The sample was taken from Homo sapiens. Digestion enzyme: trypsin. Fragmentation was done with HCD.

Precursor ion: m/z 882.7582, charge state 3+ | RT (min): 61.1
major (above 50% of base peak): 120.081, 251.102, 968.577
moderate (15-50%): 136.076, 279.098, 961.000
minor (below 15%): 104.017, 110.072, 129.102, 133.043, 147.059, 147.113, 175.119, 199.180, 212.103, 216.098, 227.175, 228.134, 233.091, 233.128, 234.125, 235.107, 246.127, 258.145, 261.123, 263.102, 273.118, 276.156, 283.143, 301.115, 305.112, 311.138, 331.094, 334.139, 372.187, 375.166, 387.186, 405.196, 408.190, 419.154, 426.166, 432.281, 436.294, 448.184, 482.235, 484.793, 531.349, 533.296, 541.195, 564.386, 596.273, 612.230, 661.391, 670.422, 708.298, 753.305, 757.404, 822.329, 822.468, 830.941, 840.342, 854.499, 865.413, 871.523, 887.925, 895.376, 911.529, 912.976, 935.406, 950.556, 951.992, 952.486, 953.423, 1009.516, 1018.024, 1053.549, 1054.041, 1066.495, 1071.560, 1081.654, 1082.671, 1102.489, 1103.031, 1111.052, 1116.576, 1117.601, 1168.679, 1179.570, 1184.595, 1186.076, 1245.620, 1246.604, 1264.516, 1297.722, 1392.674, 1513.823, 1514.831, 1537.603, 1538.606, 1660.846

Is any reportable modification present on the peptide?
No, none to report.

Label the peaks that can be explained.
[(147.113, "y1 +K"), (276.156, "y2 +E"), (405.196, "y3 +E"), (533.296, "y4 +K"), (661.391, "y5 +K"), (871.523, "y7 +PI"), (968.577, "y8 +P"), (484.793, "y8^2"), (1081.654, "y9 +L"), (1168.679, "y10 +S"), (1297.722, "y11 +E"), (1513.823, "y13 +SE"), (757.404, "y13^2"), (830.941, "y14^2 +F"), (961.000, "y16^2 +PY"), (1018.024, "y17^2 +N"), (1053.549, "y18^2 +A"), (1111.052, "y19^2 +D"), (1184.595, "y20^2 +F"), (279.098, "b2 +DY"), (426.166, "b3 +F"), (541.195, "b4 +D"), (612.230, "b5 +A"), (1186.076, "b20^2"), (129.102, "y1-H2O"), (258.145, "y2-H2O"), (387.186, "y3-H2O"), (854.499, "y7-NH3"), (950.556, "y8-H2O"), (951.992, "y16-H2O^2"), (952.486, "y16-NH3^2"), (1009.516, "y17-NH3^2"), (251.102, "a2"), (212.103, "NP internal"), (233.128, "PY-CO internal"), (235.107, "FS internal"), (261.123, "PY internal"), (263.102, "FD internal"), (283.143, "YF-CO internal"), (301.115, "DAN internal"), (311.138, "YF internal"), (334.139, "FDA internal"), (375.166, "NPY internal"), (408.190, "PYF internal"), (436.294, "PPIK internal"), (448.184, "FDAN internal"), (564.386, "PPIKK internal"), (753.305, "PYFSEE internal"), (120.081, "F immonium"), (136.076, "Y immonium"), (1514.831, "y13 isotope")]

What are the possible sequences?
1. DYFDANPYFSEESLPPIKKEEK	0.99